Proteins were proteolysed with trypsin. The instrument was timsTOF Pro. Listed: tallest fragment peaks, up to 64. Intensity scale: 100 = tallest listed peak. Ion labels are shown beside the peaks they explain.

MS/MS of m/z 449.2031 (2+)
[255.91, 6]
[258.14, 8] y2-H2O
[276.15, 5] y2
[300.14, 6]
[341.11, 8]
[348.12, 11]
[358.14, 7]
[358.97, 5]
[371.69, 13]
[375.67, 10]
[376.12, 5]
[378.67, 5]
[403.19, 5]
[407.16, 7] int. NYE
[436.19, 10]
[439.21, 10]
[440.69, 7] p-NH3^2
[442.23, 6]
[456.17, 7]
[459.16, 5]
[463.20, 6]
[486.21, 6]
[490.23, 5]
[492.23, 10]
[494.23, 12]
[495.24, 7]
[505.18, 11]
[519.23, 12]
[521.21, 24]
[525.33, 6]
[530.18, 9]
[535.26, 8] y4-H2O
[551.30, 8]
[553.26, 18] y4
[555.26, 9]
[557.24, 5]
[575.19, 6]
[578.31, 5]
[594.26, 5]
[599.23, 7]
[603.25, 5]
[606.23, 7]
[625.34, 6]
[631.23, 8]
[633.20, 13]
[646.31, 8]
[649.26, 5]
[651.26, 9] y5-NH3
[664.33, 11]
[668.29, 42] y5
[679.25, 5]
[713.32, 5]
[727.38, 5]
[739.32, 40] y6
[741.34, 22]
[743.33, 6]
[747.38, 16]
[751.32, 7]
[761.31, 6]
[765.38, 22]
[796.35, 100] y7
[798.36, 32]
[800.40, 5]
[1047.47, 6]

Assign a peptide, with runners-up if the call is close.
TGADNYEK
How sure: very high, 99%